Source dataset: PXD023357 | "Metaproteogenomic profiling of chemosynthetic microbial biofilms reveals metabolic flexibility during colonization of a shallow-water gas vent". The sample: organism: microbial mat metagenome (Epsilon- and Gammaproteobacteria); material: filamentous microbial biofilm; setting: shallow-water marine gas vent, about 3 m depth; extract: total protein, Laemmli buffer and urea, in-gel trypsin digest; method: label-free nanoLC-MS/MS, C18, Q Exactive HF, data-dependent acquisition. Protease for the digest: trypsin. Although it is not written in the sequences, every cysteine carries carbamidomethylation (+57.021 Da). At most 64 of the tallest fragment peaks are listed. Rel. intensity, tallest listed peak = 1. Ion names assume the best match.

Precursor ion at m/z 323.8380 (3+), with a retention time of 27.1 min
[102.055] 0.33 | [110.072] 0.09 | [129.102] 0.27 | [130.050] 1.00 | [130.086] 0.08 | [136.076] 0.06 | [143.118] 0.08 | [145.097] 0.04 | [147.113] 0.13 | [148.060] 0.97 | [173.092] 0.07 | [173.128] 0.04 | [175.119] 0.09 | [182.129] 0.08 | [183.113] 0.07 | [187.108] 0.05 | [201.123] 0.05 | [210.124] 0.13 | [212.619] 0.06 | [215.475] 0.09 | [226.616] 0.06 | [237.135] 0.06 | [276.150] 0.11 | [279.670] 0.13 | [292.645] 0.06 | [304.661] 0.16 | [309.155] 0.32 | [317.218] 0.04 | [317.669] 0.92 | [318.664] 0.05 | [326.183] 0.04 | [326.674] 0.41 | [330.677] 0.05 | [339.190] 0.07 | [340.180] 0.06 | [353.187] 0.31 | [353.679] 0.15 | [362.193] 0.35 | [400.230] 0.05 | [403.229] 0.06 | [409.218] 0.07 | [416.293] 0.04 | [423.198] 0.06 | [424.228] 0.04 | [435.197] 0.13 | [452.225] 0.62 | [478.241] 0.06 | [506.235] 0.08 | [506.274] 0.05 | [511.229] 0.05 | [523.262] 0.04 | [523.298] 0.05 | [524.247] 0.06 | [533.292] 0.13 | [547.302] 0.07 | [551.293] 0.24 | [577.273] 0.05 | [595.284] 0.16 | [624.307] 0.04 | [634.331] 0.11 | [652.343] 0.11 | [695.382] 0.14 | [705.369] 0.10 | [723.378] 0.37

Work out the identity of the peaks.
imm E (102.055) | imm H (110.072) | y1-H2O (130.050) | internal TA-CO (145.097) | y1 (148.060) | internal TA (173.092) | internal VT-CO (173.128) | internal VT-H2O (183.113) | internal VT (201.123) | b4++ (226.616) | internal HV (237.135) | b5++ (276.150) | b6-H2O++ (317.669) | b6++ (326.674) | b7-H2O++ (353.187) | b7-NH3++ (353.679) | b7++ (362.193) | internal HVTA (409.218) | internal GEHV (423.198) | a4 (424.228) | b4-NH3 (435.197) | b4 (452.225) | a5 (523.298) | b5 (551.293) | b6-H2O (634.331) | b6 (652.343) | a7 (695.382) | b7-H2O (705.369) | b7 (723.378)

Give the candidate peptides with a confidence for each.
- KGEHVTAVE (0.99)

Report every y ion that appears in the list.
y1.

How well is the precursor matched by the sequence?
Calculated m/z: 323.8382; error: -0.6 ppm.

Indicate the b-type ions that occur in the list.
b4, b5, b6 and b7.